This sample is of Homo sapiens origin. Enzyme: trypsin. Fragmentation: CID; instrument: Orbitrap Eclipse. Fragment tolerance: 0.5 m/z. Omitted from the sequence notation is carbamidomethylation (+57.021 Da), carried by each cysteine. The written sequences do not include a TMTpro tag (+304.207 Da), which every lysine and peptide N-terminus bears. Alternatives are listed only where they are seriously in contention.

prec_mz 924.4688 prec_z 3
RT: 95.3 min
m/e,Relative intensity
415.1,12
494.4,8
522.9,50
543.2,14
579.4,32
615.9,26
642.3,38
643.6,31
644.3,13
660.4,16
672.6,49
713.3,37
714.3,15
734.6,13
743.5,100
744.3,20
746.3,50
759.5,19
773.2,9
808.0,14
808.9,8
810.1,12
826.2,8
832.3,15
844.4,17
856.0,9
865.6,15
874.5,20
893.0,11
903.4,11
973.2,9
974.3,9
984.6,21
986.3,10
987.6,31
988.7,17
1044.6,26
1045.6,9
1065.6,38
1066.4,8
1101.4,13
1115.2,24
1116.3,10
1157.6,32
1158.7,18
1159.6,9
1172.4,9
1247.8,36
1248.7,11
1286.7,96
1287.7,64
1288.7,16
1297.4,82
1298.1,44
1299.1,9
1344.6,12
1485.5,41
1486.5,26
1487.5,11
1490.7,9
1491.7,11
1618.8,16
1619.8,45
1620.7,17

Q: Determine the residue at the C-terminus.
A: Residue: cysteine (C).

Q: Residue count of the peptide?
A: Residue count: 22.

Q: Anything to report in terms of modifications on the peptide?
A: Nope.

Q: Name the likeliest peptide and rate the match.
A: EILVDLGLEPSEADCIAVQHVC (high, 99%)

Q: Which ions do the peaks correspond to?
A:
415.1 → y3
522.9 → b7^2
543.2 → y4
579.4 → b8^2
642.3 → y5
660.4 → b3
713.3 → y6
714.3 → y6 isotope
743.5 → y13^2
759.5 → b4
808.0 → y14^2
874.5 → b5
893.0 → y16^2
986.3 → y8
987.6 → b6
988.7 → b6 isotope
1044.6 → b7
1045.6 → b7 isotope
1065.6 → b17^2
1101.4 → y9
1115.2 → b18^2
1157.6 → b8
1158.7 → b8 isotope
1172.4 → y10
1247.8 → b20^2
1286.7 → b9
1287.7 → b9 isotope
1297.4 → b21^2
1485.5 → y13
1486.5 → y13 isotope

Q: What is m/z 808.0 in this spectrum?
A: The ion observed at m/z 808.0 is y14^2. It represents the last 14 residues (EPSEADCIAVQHVC), charge 2+.

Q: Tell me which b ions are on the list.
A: b3, b4, b5, b6, b7, b8, b9, b17, b18, b20 and b21.